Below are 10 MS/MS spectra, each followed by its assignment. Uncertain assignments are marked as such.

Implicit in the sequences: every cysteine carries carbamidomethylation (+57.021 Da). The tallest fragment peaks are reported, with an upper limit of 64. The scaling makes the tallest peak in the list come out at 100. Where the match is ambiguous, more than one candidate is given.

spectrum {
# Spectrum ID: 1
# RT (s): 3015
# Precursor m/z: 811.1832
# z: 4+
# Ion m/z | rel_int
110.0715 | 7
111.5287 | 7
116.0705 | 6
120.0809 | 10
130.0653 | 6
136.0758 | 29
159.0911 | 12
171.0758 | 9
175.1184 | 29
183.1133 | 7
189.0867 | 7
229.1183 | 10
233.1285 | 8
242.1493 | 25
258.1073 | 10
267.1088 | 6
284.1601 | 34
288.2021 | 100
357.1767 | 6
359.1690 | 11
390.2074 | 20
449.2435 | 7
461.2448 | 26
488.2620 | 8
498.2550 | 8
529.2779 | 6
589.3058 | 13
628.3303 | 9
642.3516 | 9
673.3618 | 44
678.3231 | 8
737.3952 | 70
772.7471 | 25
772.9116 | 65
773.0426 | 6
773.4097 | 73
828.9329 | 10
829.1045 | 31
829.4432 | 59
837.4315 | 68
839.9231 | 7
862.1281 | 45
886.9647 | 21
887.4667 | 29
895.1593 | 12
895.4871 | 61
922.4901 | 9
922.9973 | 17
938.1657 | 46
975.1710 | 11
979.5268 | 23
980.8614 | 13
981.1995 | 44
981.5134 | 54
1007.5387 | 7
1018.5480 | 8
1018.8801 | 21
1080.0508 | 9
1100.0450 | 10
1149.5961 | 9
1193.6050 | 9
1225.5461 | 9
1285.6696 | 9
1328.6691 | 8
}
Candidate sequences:
* STLQEVVGIRSDLAVEAGAPYAERLAAGELR (high)
Explained peaks:
288.2021	y2
773.4097	y15^2+i
737.3952	y14^2
837.4315	y16^2
772.9116	y15^2
829.4432	y24^3+i
938.1657	y27^3
862.1281	y25^3
673.3618	y12^2
981.1995	y28^3+i
284.1601	b3-18
829.1045	y24^3
887.4667	y17^2+i
136.0758	imm. Y
175.1184	y1
242.1493	internal-LQ
886.9647	y17^2
1018.8801	y29^3+i
922.9973	y18^2+i
980.8614	y28^3
895.1593	y26^3
359.1690	internal-RSD
229.1183	internal-EV
258.1073	internal-QE
1080.0508	y21^2
171.0758	b2-18
1149.5961	y22-17^2
1285.6696	b12
922.4901	y18^2
1018.5480	y29^3
189.0867	b2
449.2435	y12^3
357.1767	internal-QEV

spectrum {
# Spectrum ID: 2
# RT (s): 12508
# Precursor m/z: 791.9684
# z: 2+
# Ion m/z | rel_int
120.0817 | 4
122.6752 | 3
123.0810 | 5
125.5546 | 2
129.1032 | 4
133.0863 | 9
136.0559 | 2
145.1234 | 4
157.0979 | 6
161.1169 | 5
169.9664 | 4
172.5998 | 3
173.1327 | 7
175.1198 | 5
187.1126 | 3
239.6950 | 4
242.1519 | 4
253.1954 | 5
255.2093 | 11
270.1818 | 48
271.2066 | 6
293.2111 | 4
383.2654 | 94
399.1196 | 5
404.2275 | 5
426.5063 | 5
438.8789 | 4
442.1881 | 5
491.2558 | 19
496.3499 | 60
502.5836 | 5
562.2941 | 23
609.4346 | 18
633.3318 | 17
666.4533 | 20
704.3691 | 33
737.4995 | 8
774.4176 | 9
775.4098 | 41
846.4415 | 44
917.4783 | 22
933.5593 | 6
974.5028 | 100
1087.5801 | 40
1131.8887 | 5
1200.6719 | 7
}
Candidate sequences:
* (carb)-LLLLLGAAAAAASQTR (high)
Explained peaks:
974.5028	y11
383.2654	b3
496.3499	b4
270.1818	b2
846.4415	y9
775.4098	y8
1087.5801	y12
704.3691	y7
562.2941	y5
917.4783	y10
666.4533	b6
491.2558	y4
609.4346	b5
633.3318	y6
737.4995	b7
1200.6719	y13
157.0979	b1
175.1198	y1
404.2275	y3
129.1032	a1
242.1519	internal-LGA

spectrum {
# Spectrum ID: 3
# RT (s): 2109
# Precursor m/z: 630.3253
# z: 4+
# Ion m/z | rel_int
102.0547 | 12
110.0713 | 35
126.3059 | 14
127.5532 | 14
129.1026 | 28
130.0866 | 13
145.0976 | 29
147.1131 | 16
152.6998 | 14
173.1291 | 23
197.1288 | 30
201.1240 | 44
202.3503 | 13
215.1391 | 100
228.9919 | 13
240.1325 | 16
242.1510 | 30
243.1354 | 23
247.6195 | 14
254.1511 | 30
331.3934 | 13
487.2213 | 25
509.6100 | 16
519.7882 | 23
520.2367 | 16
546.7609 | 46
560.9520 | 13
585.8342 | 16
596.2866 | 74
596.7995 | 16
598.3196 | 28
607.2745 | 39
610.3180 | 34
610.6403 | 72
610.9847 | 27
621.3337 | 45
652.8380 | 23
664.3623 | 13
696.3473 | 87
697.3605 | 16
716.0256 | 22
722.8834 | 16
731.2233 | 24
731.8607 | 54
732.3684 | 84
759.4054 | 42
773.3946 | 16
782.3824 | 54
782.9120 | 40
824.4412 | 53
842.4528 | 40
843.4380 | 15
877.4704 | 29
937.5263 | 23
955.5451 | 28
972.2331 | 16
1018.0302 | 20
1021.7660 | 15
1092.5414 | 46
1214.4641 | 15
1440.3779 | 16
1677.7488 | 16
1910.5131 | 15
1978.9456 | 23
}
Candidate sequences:
* ELIQKDDITASLVTTDHSEM(ox)KK (fairly high)
Explained peaks:
215.1391	a2
696.3473	y12^2
732.3684	y13^2+i
596.2866	y10^2
782.3824	y14^2
731.8607	y13^2
546.7609	y9^2
110.0713	imm. H
129.1026	y1-18
487.2213	y8-18^2
652.8380	y11^2
243.1354	b2
773.3946	y14-18^2
147.1131	y1
664.3623	b12^2
130.0866	y1-17
102.0547	a1

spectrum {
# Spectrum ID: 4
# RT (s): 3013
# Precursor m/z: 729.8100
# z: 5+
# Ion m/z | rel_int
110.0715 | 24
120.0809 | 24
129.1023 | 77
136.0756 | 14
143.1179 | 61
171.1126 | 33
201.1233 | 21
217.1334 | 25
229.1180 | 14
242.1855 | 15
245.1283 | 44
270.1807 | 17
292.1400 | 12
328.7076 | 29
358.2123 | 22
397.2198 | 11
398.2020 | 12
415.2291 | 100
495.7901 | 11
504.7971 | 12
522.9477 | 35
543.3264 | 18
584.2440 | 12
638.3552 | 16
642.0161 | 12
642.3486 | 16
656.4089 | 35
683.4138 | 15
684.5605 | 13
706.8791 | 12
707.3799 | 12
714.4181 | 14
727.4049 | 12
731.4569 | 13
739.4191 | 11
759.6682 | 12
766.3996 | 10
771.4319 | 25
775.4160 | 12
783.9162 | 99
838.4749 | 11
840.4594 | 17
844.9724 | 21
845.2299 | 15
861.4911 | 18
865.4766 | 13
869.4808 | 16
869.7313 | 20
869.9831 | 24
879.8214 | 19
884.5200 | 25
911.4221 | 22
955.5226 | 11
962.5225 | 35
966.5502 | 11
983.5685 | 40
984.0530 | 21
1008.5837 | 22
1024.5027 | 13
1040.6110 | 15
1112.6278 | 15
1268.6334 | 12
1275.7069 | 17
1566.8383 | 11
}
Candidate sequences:
* GLVTLKHSATPFLKVEPFLPGHYEVLDLKPNGK (fairly high)
Explained peaks:
415.2291	y4
783.9162	y14^2
129.1023	y1-18
143.1179	a2
245.1283	internal-PF
983.5685	b18^2
656.4089	y6
522.9477	y14^3
962.5225	y17^2
171.1126	b2
328.7076	y6^2
884.5200	y8
217.1334	internal-PF-28
771.4319	y7
110.0715	imm. H
120.0809	imm. F
358.2123	internal-PFL
1008.5837	b10
201.1233	internal-VT
879.8214	y23^3
861.4911	b16^2
543.3264	y5
1275.7069	y11
840.4594	y15^2
270.1807	b3
642.3486	y17^3+i
638.3552	y11^2
1112.6278	y10
242.1855	a3
229.1180	internal-VE
714.4181	internal-PFLKVE
136.0756	imm. Y
731.4569	b7-18
707.3799	y12^2+i
584.2440	internal-PGHYE
706.8791	y12^2
504.7971	b10^2
292.1400	internal-PGH
642.0161	y17^3
398.2020	y4-17
966.5502	y9-17
397.2198	y4-18
495.7901	b10-18^2
1566.8383	y14

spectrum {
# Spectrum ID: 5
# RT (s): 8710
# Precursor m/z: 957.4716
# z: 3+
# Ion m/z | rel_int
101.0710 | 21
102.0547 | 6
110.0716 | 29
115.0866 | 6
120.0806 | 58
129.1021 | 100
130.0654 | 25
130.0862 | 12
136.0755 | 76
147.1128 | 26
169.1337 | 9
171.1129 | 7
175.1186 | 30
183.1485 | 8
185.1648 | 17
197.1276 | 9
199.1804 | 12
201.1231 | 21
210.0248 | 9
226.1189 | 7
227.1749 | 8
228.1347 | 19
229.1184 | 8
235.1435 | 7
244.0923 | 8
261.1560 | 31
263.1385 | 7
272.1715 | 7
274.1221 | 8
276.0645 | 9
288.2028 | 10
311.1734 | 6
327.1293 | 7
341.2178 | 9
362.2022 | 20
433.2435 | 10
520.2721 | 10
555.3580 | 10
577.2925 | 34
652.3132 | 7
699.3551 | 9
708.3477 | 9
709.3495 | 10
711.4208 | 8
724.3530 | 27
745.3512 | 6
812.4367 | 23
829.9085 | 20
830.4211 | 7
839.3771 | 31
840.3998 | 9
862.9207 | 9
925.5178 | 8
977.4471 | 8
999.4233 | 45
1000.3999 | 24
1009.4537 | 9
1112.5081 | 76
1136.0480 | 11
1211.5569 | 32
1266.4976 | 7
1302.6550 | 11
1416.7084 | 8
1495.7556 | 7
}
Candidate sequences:
* DLKVENILLNDGGNYVLCDFGSATNK selected as M+1 (medium)
* DLKVENILLN(deam)DGGNYVLCDFGSATNK (very low)
* DLKVENILLNDGGN(deam)YVLCDFGSATNK (very low)
Explained peaks for the first candidate:
129.1021	y1-18
136.0755	imm. Y
1112.5081	y10
120.0806	imm. F
999.4233	y9
577.2925	y6
1211.5569	y11
839.3771	y8
261.1560	y2
724.3530	y7
147.1128	y1
812.4367	b7
201.1231	a2
829.9085	b15^2
362.2022	y3
228.1347	internal-NI
199.1804	internal-IL-28
130.0862	y1-17
433.2435	y4
520.2721	y5
699.3551	b6
276.0645	internal-CD
341.2178	internal-NIL
227.1749	internal-IL
925.5178	b8
229.1184	b2
244.0923	internal-EN
274.1221	internal-LC
235.1435	internal-YV-28
1495.7556	b14
263.1385	internal-YV
102.0547	imm. E

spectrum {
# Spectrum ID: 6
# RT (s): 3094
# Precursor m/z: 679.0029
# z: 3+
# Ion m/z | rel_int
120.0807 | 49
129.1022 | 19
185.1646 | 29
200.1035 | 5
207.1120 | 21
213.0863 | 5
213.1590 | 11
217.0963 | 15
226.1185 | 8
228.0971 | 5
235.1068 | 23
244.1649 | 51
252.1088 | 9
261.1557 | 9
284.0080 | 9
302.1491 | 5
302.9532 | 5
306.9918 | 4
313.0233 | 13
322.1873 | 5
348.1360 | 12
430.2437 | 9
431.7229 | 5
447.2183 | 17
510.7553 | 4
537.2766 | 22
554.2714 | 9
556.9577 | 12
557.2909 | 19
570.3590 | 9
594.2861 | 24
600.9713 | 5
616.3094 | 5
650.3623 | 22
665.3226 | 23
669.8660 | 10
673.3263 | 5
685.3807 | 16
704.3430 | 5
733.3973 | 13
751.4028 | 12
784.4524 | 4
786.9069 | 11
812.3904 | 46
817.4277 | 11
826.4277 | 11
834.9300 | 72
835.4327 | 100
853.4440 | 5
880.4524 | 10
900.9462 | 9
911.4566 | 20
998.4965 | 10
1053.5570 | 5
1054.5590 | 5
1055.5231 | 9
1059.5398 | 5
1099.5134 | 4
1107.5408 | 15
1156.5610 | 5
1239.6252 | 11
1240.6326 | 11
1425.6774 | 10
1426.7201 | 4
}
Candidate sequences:
* FSMPGFKGEGPDVDVNLPK selected as M+1 (fairly high)
Explained peaks:
835.4327	y16^2+i
834.9300	y16^2
244.1649	y2
120.0807	imm. F
235.1068	b2
207.1120	a2
557.2909	y16^3+i
129.1022	y1-18
685.3807	y6
217.0963	b2-18
348.1360	b3-18
556.9577	y16^3
1240.6326	y12+i
1239.6252	y12
570.3590	y5
430.2437	internal-PGFK
1054.5590	y10+i
616.3094	internal-PGFKGE
302.1491	internal-PGF
1053.5570	y10
784.4524	y7

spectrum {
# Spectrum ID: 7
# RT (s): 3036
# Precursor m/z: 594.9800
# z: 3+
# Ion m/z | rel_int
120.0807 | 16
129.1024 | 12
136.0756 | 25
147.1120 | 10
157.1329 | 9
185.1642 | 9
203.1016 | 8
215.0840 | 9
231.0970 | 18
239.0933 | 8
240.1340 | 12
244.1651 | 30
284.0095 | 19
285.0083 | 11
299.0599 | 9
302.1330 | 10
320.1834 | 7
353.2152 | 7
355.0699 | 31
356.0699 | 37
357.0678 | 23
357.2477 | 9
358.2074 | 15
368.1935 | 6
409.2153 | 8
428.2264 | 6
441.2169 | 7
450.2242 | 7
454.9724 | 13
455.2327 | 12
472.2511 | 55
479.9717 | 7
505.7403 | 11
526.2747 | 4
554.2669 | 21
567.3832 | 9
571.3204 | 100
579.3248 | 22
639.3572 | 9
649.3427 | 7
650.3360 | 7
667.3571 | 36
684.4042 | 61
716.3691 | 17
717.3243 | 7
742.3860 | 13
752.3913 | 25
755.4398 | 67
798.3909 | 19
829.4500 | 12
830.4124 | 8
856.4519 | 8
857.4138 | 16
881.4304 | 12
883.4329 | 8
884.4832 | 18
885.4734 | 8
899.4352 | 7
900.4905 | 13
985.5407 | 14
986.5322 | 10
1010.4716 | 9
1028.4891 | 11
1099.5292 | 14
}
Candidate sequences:
* (pyro)-QKQWLMTEALVNNPK (high)
Explained peaks:
571.3204	y5
755.4398	y7
684.4042	y6
472.2511	y4
667.3571	b5
244.1651	y2
554.2669	b4
798.3909	b6
884.4832	y8
231.0970	internal-TE
358.2074	y3
985.5407	y9
1099.5292	b9
129.1024	y1-18
240.1340	b2
881.4304	b7-18
505.7403	b8-18^2
1028.4891	b8
302.1330	internal-TEA
147.1120	y1
639.3572	a5
1010.4716	b8-18
203.1016	internal-TE-28
650.3360	b5-17
649.3427	b5-18
899.4352	b7
441.2169	b7-18^2
450.2242	b7^2
428.2264	internal-QWL
368.1935	b3
526.2747	a4

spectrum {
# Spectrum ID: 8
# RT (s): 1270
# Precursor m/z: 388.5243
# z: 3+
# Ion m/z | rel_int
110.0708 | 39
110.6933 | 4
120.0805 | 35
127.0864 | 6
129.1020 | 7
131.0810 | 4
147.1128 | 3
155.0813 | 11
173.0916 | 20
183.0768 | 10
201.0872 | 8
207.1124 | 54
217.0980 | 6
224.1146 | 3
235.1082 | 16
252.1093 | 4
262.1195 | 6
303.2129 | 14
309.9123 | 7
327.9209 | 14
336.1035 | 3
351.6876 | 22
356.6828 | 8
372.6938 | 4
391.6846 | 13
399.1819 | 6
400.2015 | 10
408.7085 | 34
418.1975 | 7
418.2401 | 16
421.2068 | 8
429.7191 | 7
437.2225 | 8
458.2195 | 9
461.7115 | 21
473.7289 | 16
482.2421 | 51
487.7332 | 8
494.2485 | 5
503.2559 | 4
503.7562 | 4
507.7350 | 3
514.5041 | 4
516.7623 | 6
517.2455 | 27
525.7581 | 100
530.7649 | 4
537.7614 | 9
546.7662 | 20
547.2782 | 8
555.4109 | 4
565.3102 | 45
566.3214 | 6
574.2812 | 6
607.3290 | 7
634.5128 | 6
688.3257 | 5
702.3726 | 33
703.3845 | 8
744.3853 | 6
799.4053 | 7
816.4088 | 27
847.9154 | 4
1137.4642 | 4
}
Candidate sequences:
* (ac)-ASFNHFDRK (high)
Explained peaks:
525.7581	y8^2
207.1124	internal-SF-28
482.2421	y7^2
565.3102	y4
110.0708	imm. H
120.0805	imm. F
408.7085	y6^2
702.3726	y5
816.4088	y6
517.2455	y8-17^2
351.6876	y5^2
173.0916	a2
473.7289	y7-17^2
418.2401	y3
235.1082	internal-SF
303.2129	y2
183.0768	b2-18
201.0872	b2
129.1020	y1-18
217.0980	internal-SF-18
262.1195	internal-FN
252.1093	internal-NH
224.1146	internal-NH-28
147.1128	y1

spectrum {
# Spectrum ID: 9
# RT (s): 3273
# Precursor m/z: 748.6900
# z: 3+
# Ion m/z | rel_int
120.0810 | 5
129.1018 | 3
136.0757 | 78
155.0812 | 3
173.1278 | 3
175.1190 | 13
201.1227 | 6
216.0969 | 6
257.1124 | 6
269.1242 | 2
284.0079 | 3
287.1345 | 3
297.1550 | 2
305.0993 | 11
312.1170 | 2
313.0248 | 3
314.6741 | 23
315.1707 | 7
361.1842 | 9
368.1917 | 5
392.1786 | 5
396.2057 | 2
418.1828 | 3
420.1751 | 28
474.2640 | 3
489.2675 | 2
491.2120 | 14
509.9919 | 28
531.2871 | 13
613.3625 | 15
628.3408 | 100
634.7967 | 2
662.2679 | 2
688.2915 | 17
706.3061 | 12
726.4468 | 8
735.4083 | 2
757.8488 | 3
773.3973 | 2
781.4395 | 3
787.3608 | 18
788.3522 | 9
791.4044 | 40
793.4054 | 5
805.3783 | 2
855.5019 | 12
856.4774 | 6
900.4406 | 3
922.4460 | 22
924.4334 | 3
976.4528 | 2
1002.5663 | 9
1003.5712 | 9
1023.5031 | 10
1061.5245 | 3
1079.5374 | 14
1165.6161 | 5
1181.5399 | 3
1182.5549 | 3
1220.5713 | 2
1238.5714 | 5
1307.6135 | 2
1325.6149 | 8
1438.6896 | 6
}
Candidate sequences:
* (carb)-DLYANTVLSGGSTMYPGIADR (fairly high)
Explained peaks:
628.3408	y6
136.0757	imm. Y
791.4044	y7
314.6741	y6^2
922.4460	y8
175.1190	y1
531.2871	y5
361.1842	y3
201.1227	internal-TV
216.0969	internal-NT
287.1345	internal-ANT
155.0812	internal-PG
173.1278	internal-TV-28
474.2640	y4
396.2057	y7^2
269.1242	internal-ANT-18
773.3973	y7-18

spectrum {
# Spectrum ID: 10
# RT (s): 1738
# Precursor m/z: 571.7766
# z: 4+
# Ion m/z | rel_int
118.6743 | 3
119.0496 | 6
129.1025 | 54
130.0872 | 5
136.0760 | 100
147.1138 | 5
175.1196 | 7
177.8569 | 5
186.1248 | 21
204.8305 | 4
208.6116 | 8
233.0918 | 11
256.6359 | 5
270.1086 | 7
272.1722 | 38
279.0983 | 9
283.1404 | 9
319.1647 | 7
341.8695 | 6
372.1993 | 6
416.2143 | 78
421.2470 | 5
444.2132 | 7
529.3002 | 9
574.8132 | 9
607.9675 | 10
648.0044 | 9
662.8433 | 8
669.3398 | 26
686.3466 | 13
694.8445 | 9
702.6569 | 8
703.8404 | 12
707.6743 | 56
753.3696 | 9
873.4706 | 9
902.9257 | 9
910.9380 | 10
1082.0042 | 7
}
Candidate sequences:
* YDGKWEVEEM(ox)KESKLPGDK (high)
Explained peaks:
136.0760	imm. Y
416.2143	y4
707.6743	y18^3
129.1025	y1-18
669.3398	y17^3
186.1248	internal-GK
703.8404	y12^2
910.9380	y15^2
873.4706	y8
753.3696	y13^2
574.8132	y10^2
279.0983	b2
529.3002	y5
694.8445	y12-18^2
208.6116	y4^2
319.1647	y3
270.1086	internal-PGD
147.1138	y1
256.6359	y5-17^2
130.0872	y1-17

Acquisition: The material is from Homo sapiens. Digestion was done with trypsin. MS/MS fragmentation: HCD.